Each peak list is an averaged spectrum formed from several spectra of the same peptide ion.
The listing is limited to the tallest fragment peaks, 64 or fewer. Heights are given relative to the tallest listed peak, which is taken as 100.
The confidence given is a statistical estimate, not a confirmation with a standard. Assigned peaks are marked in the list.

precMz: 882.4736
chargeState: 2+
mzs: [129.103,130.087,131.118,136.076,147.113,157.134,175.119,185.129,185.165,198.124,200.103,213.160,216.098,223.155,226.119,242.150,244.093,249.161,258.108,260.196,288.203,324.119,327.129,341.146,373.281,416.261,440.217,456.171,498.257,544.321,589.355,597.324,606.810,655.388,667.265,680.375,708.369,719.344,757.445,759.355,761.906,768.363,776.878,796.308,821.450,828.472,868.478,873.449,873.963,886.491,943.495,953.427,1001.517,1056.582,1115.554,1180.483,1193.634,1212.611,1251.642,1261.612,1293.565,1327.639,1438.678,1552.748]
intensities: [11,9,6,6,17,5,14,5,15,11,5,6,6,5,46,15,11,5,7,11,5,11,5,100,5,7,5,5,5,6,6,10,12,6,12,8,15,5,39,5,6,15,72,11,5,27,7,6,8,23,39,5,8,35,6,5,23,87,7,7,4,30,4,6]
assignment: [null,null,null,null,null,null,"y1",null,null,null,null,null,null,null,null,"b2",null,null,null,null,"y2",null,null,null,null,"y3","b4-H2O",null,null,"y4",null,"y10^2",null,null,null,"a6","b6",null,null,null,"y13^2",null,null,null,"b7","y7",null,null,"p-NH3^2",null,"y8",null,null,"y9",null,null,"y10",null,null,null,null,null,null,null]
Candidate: LQTDLHIDGNLQQLR [99%]
Mods: none
Calculated monoisotopic mass: 1762.9326 Da
Explained intensity: 25%
Bonds covered: 9 of 14

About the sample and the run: The sample was sourced from Escherichia coli. Peptides were fragmented with HCD.